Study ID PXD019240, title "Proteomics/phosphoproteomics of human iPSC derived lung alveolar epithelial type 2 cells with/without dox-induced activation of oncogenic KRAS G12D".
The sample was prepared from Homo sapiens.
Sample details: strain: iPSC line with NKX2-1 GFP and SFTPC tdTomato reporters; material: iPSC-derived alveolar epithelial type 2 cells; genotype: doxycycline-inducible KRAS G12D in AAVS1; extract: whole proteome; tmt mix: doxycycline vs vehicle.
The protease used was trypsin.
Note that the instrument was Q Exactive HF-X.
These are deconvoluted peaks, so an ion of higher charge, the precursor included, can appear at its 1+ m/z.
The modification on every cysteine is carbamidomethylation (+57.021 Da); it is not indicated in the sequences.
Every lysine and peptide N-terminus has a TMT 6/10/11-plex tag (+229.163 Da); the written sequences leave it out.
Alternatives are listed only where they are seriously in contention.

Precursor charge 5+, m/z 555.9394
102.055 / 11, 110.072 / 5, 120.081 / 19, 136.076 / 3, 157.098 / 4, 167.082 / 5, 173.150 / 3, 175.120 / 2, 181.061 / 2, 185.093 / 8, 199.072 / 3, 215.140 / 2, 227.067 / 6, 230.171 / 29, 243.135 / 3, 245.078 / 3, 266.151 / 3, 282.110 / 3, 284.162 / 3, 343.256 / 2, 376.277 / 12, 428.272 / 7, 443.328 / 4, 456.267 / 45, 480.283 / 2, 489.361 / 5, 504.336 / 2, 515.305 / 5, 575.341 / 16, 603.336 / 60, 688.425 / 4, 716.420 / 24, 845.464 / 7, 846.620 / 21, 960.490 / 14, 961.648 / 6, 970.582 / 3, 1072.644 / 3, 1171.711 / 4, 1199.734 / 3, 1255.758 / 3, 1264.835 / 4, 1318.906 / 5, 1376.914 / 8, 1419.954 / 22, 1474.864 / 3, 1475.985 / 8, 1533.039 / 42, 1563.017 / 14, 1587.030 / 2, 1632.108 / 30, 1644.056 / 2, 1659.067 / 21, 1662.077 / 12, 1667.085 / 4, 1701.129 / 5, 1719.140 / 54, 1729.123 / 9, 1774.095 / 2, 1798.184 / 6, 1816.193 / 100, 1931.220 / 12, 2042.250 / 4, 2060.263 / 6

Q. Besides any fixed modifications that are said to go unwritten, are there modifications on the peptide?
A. No modification to report.

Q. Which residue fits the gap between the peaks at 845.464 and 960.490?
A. The residue mass of aspartate (D) is 115.027, which matches the gap of 115.026.

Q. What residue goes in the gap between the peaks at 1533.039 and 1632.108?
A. The residue mass of valine (V) is 99.068, which matches the gap of 99.069.

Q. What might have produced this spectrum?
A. PEFLEDPSVLTKDKLK - high

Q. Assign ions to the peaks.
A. y(10) (1816.193) | b(3) (603.336) | y(9) (1719.140) | b(2) (456.267) | y(7) (1533.039) | y(8) (1632.108) | intact tag (230.171) | b(4) (716.420) | y(6) (1419.954) | y(3) (846.620) | immonium F (120.081) | a(3) (575.341) | b(6) (960.490) | y(11) (1931.220) | y(1) (376.277) | immonium E (102.055) | internal-PS (185.093) | b(5) (845.464) | a(2) (428.272) | y(12) (2060.263) | y(10)-H2O (1798.184) | internal-ED-H2O (227.067) | y(4) (961.648) | y(5) (1318.906) | y(2) (489.361) | y(9)-H2O (1701.129) | internal-PS-H2O (167.082) | internal-PS-CO (157.098) | a(4) (688.425) | y(12)-H2O (2042.250) | internal-PSV-H2O (266.151) | internal-ED (245.078) | internal-PSV (284.162) | internal-LE (243.135) | internal-LT (215.140)